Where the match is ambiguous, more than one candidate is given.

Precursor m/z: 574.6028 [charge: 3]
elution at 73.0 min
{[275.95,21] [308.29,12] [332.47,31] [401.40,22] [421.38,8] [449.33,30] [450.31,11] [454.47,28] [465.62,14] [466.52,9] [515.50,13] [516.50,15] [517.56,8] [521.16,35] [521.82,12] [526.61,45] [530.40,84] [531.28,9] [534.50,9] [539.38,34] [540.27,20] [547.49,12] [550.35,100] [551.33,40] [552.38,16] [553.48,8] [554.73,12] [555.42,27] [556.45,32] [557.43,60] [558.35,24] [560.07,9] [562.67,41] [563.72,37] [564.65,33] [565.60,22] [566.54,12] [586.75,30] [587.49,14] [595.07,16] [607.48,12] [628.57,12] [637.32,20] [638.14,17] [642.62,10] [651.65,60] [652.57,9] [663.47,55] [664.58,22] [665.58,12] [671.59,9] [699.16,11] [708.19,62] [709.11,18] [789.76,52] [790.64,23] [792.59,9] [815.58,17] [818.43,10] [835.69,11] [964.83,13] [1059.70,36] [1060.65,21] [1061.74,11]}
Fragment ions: 449.33 is y3; 550.35 is y4; 275.95 is y4^2+; 663.47 is y5; 332.47 is y5^2+; 792.59 is y6; 454.47 is y7^2+; 526.61 is y9^2+; 595.07 is y10^2+; 651.65 is y11^2+; 708.19 is y12^2+; 789.76 is y13^2+; 308.29 is b3; 421.38 is b4; 534.50 is b5; 671.59 is b6; 815.58 is b8; 1059.70 is b10; 530.40 is b10^2+; 637.32 is b12^2+; 628.57 is b12-H2O^2+; 450.31 is y3 isotope; 551.33 is y4 isotope; 664.58 is y5 isotope; 1060.65 is b10 isotope
Peptide call: SGYLLHGSN[+0.9840]EITC[+57.0215]NR
Chance of being right: 95%
Modified residues: deamidation on N9 and carbamidomethylation on C13
Formula: C71H112N22O26S
Monoisotopic mass: 1720.7839 Da
Matched intensity: 52%
Backbone bonds with an ion: 10 of 14
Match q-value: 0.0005
From protein: Coagulation factor XIII B chain (F13B, P05160)
Protein's organism: Homo sapiens
Order not shown by the fragments: S1-G2, G7-S8, C13-R15

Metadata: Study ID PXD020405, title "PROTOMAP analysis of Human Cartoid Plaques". Derived from Homo sapiens. 100 µg protein extract separated on 10% SDS-PAGE; each lane cut into 22 bands, in-gel trypsin digestion; label-free LC-MS/MS on LTQ or LTQ Orbitrap Velos. Sample conditions: material: carotid atherosclerotic plaque tissue; clinical group: carotid atherosclerosis; method: SDS-PAGE in-gel tryptic digest, label-free LC-MS/MS; fraction: gel band 6. Enzymatic digestion was performed using trypsin. The method of fragmentation was CID. MS2 resolution: low (0.5 m/z tolerance).